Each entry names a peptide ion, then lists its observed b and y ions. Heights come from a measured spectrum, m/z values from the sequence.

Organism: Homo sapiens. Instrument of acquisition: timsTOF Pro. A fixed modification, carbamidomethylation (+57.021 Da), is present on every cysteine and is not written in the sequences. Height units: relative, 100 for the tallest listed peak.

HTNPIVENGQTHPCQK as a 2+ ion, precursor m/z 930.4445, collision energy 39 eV
    239.114 [65] b2
    353.157 [57] b3
    435.202 [55] y3
    532.255 [100] y4
    563.294 [15] b5
    662.362 [66] b6
    669.314 [35] y5
    770.361 [48] y6
    791.405 [35] b7
    1069.484 [86] y9
    1090.528 [17] b10
    1191.575 [17] b11
    1198.527 [85] y10
    1507.732 [31] y13

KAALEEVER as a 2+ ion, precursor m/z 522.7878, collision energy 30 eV
    200.139 [47] b2
    304.162 [26] y2
    384.261 [15] b4
    403.230 [51] y3
    513.303 [19] b5
    532.273 [61] y4
    642.346 [14] b6
    661.315 [61] y5
    774.399 [36] y6
    845.436 [90] y7
    870.457 [27] b8
    916.473 [100] y8

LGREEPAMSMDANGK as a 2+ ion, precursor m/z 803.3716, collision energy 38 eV
    318.177 [100] y3
    327.214 [77] b3
    389.214 [70] y4
    456.257 [84] b4
    504.241 [38] y5
    585.299 [57] b5
    635.282 [12] y6
    682.352 [56] b6
    722.314 [83] y7
    753.389 [57] b7
    884.429 [12] b8
    924.391 [34] y9
    971.461 [29] b9
    1102.502 [41] b10
    1217.529 [33] b11
    1288.566 [24] b12
    1402.609 [28] b13

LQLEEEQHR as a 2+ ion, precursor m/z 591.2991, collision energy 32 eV
    242.150 [14] b2
    312.178 [55] y2
    355.234 [21] b3
    440.236 [3] y3
    484.277 [3] b4
    569.279 [33] y4
    613.319 [15] b5
    698.322 [80] y5
    742.362 [3] b6
    827.364 [100] y6
    940.448 [44] y7
    1007.479 [7] b8
    1068.507 [10] y8

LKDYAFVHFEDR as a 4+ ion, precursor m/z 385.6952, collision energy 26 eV
    290.146 [18] y2
    352.162 [26] y5++
    357.213 [25] b3
    401.696 [25] y6++
    419.188 [18] y3
    475.230 [17] y7++
    510.749 [24] y8++
    520.277 [8] b4
    561.293 [3] b9++
    566.257 [100] y4
    592.280 [28] y9++
    703.316 [24] y5
    802.384 [15] y6
    949.453 [3] y7
    1020.490 [14] y8

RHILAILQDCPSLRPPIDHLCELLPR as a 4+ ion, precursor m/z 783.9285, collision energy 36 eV
    272.172 [42] y2
    294.167 [53] b2
    296.190 [48] b5++
    352.732 [76] b6++
    385.256 [64] y3
    407.251 [71] b3
    409.274 [77] b7++
    473.303 [51] b8++
    498.340 [12] y4
    519.282 [64] y8++
    520.335 [65] b4
    530.817 [100] b9++
    576.795 [56] y9++
    591.373 [94] b5
    610.832 [46] b10++
    627.382 [70] y5
    704.457 [51] b6
    730.390 [95] y12++
    787.413 [87] y6
    808.440 [13] y13++
    817.541 [11] b7
    900.497 [24] y7
    945.599 [28] b8
    957.025 [11] y16++
    991.062 [23] b17++
    1037.040 [70] y17++
    1037.556 [46] y8
    1048.575 [85] b18++
    1060.626 [57] b9
    1094.554 [79] y18++
    1117.105 [69] b19++
    1152.583 [77] y9
    1158.583 [58] y19++
    1215.125 [28] y20++
    1459.773 [21] y12

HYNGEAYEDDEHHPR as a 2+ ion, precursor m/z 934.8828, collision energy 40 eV
    272.172 [33] y2
    301.130 [52] b2
    409.231 [53] y3
    415.172 [100] b3
    546.290 [42] y4
    601.237 [41] b5
    672.274 [24] b6
    675.332 [53] y5
    790.359 [41] y6
    835.337 [26] b7
    905.386 [17] y7
    964.380 [24] b8
    1034.429 [24] y8
    1079.406 [36] b9
    1194.433 [20] b10
    1197.492 [31] y9
    1268.529 [19] y10
    1323.476 [66] b11
    1460.535 [29] b12
    1568.636 [27] y13

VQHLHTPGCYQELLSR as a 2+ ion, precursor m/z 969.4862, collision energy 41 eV
    365.193 [100] b3
    375.235 [21] y3
    478.277 [71] b4
    488.319 [11] y4
    615.336 [50] b5
    617.362 [24] y5
    716.384 [46] b6
    745.420 [59] y6
    908.484 [24] y7
    1222.589 [45] y10
    1323.636 [34] y11
    1460.695 [24] y12

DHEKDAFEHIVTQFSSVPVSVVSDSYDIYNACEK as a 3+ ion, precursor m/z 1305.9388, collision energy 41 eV
    507.223 [55] y4
    621.266 [25] y5
    892.916 [25] b15++
    985.966 [100] b17++
    1012.440 [95] y8
    1226.611 [25] b22++
    1262.536 [27] y10
    1321.617 [77] b11

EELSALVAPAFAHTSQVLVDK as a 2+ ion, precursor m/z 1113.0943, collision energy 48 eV
    361.208 [76] y3
    372.177 [53] b3
    530.246 [87] b5
    573.361 [63] y5
    643.330 [100] b6
    742.398 [11] b7
    813.435 [16] b8
    889.499 [12] y8
    910.488 [26] b9
    1026.558 [31] y9
    1097.595 [59] y10
    1128.594 [41] b11
    1199.631 [12] b12
    1244.663 [39] y11
    1412.753 [10] y13
    1483.790 [10] y14
    1582.859 [24] y15

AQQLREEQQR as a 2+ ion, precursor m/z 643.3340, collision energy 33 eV
    328.162 [100] b3
    431.236 [81] y3
    441.246 [27] b4
    560.279 [68] y4
    597.347 [58] b5
    689.321 [51] y5
    726.389 [30] b6
    845.422 [54] y6
    855.432 [26] b7
    983.490 [36] b8